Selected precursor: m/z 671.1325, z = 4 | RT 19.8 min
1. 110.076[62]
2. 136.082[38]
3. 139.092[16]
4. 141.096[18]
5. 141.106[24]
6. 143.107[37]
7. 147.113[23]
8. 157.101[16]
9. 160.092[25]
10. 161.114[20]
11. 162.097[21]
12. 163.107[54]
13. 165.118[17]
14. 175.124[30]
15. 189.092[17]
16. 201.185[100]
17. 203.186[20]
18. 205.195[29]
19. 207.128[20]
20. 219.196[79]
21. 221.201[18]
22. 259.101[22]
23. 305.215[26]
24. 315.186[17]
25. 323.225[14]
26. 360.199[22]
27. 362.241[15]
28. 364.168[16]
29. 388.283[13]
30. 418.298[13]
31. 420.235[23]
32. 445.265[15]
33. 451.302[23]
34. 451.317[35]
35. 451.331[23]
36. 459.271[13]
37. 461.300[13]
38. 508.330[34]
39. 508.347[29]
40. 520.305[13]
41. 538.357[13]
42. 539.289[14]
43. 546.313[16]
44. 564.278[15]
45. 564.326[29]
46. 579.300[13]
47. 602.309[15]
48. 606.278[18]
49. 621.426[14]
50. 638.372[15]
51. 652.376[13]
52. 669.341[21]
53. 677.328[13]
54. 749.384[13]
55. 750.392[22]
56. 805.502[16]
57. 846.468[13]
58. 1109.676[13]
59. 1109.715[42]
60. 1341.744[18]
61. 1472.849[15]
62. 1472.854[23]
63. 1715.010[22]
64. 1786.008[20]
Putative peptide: (itraq8)-GTTLK(itraq8)PHELEAFQLGK(itraq8) - confident
Molecular formula: C101[13C]21H201N30[15N]3O33
Calculated monoisotopic mass: 2680.5680 Da
Precursor mass error: -25.0 ppm
Explained intensity: 19%
Cleavages seen: 9 of 15
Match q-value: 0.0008
Neutral mass: 2680.501 Da
Residues the ladder does not order: L4-K5, P6-E8, L9-E10, F12-Q13
Ions assigned: 451.317 = y1; 508.347 = y2; 621.426 = y3; 362.241 = b1; 564.326 = b3; 1109.715 = b5; 1472.854 = b8; 1715.010 = b10; 1786.008 = b11; 445.265 = b2-H2O; 546.313 = b3-H2O; 305.215 = cleaved tag

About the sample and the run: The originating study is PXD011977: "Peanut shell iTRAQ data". Derived from Arachis hypogaea. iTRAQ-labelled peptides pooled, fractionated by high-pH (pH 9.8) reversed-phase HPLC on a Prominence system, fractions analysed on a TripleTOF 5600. Enzymatic digestion was performed using trypsin. The instrument was TripleTOF 5600.